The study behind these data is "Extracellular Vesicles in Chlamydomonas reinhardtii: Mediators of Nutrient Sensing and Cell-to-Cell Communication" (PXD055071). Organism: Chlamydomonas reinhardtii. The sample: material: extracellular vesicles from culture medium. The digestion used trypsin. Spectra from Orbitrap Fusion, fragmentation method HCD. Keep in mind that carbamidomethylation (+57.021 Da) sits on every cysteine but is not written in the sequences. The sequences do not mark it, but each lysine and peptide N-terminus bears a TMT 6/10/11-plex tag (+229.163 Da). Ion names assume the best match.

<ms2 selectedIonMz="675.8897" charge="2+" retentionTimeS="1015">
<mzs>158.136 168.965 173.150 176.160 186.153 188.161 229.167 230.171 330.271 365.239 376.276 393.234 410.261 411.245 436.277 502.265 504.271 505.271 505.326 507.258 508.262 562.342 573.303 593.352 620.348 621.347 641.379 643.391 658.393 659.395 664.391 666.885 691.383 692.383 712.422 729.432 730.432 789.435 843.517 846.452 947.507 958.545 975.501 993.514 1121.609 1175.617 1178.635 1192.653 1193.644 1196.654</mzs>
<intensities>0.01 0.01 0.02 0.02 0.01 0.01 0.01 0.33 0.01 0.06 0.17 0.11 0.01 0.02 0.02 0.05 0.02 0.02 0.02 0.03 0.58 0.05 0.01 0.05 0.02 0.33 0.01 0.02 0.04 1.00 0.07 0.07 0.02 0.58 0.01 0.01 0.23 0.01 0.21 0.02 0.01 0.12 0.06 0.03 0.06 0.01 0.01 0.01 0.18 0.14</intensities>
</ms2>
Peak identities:
y1 +K	376.276
y3 +GE	562.342
y4 +P	659.395
y5 +A	730.432
y6 +L	843.517
y7 +D	958.545
b1 +Y	393.234
b2 +D	508.262
b3 +L	621.347
b4 +A	692.383
b5 +P	789.435
b6 +G	846.452
b7 +E	975.501
y4-H2O	641.379
y5-H2O	712.422
a1	365.239
a3	593.352
a4	664.391
a7	947.507
precursor-H2O^2+	666.885
intact tag	230.171
Best candidate: YDLAPGEK, probability 99%
Mods: only the fixed ones
Molecular formula: C56[13C]8H101N11[15N]2O18
Theoretical neutral mass: 1349.7597 Da
Mass error: +3.8 ppm
Intensity explained: 82%
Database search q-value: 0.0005
Observed mass: 1349.765 Da
Stretches of unproven order: none